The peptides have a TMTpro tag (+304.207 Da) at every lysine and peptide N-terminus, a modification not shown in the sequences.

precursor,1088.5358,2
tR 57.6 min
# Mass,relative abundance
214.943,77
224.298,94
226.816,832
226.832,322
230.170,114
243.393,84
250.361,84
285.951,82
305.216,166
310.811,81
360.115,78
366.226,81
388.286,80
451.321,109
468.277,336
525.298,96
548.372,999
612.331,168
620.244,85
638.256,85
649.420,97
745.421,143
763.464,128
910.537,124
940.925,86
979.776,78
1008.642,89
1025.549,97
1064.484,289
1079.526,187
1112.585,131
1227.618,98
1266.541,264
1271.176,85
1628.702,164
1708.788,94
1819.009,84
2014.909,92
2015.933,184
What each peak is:
451.321	y_1 +K
548.372	y_2 +P
649.420	y_3 +T
763.464	y_5 +GG
910.537	y_6 +F
1025.549	y_7 +D
1112.585	y_8 +S
1227.618	y_9 +D
1708.788	y_14
468.277	b_1 +Y
525.298	b_2 +G
612.331	b_3 +S
1064.484	b_7
1266.541	b_9 +SD
1628.702	b_13
1079.526	p-H2O²⁺
305.216	cleaved tag
Top hit: YGSSSYDSDFGGTPK
Est. probability: 0.99
Mods: only the fixed ones; Error: -2.1 ppm; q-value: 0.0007; Measured neutral mass: 2175.057 Da; Order not fixed by the main ion series: S4-Y6

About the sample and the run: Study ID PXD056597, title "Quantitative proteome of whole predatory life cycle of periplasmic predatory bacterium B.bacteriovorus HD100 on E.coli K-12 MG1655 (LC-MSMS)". The sample under study is from Bdellovibrio bacteriovorus HD100. Sample details: strain: HD100 and K-12 MG1655; material: cell pellet; genotype: wild type; medium: Ca/HEPES buffer. Enzyme: trypsin. The mass spectrometer was Orbitrap Fusion Lumos.